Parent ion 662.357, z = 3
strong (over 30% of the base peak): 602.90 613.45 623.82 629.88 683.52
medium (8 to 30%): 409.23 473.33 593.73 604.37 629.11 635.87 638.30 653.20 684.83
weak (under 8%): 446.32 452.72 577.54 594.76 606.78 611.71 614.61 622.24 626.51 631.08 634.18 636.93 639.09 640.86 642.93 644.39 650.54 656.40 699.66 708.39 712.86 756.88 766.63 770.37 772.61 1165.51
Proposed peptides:
1) [+229.1629]-DK[+229.1629]DSGSSS[+79.9663]PLPK[+229.1629], 40%
2) [+229.1629]-DK[+229.1629]DSGSS[+79.9663]SPLPK[+229.1629], 30%
3) [+229.1629]-DK[+229.1629]DSGS[+79.9663]SSPLPK[+229.1629], 15%
Source protein: Glucocorticoid-induced transcript 1 protein (Glcci1, Q8K3I9)
Position in protein: 381-392
Precursor neutral mass: 1984.049 Da
Assignments (first sequence): {"y2": 473.33, "y4": 683.52, "b3^2": 409.23, "b4^2": 452.72, "y10-H3PO4^2": 593.73, "b8-H3PO4^2": 602.90, "p-H3PO4^3": 629.88}

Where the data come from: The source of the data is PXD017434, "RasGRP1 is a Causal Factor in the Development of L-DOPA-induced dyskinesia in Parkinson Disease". Taxon: Mus musculus. Proteins were cut into peptides with trypsin. The instrument was Orbitrap Fusion, and the fragmentation method was CID. Fragment tolerance: 0.5 m/z.